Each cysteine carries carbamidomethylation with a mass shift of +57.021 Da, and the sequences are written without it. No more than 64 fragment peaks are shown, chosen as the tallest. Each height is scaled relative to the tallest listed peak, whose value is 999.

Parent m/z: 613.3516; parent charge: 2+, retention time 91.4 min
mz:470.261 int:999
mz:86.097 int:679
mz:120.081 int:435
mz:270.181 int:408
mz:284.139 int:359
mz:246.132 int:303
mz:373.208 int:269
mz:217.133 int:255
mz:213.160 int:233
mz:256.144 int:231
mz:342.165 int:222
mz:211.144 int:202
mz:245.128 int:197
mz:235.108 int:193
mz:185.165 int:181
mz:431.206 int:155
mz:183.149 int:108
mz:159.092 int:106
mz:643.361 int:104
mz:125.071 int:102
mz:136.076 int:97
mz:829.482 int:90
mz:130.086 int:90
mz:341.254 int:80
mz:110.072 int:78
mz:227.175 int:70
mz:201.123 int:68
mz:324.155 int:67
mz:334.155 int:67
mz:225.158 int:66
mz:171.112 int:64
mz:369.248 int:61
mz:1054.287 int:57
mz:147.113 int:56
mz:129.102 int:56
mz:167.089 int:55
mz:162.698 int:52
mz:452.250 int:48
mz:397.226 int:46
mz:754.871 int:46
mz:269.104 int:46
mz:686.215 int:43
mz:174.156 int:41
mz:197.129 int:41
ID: IPWFVLPPEK - very strong, 99%
Chemical formula: C63H92N12O13 | Intensity explained: 63% | Backbone bonds with an ion: 6 of 9 | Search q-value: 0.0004 | Source protein: Nucleolar GTP-binding protein 2 (NOG2, P53742) | Position in protein: 462-471 | Precursor neutral mass: 1224.689 Da | Order taken from the database: I1-P2, F4-V5, P8-E9
Ion assignments: imm. L/I at 86.097; imm. F at 120.081; y1-18 at 129.102; y1-17 at 130.086; y1 at 147.113; imm. W at 159.092; a2 at 183.149; int(VL-28) at 185.165; b2 at 211.144; int(VL) at 213.160; int(PW-28) at 256.144; int(PW) at 284.139; int(PPE) at 324.155; int(WF) at 334.155; y3 at 373.208; b3 at 397.226; int(PWF) at 431.206; y4-18 at 452.250; y4 at 470.261; b5 at 643.361; y7 at 829.482

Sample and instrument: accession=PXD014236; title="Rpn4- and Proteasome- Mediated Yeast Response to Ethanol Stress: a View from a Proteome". Sample species: Saccharomyces cerevisiae. Baker's yeast strains (wild type, RPN4 deletion, and reduced-proteasome PRE1 promoter mutant) were exposed briefly to ethanol. The proteomes were compared to see how the ubiquitin-proteasome system and Rpn4 shape the ethanol stress response. The sample: medium: YPD. Protein cleavage by trypsin. The measurements were made on Q Exactive HF.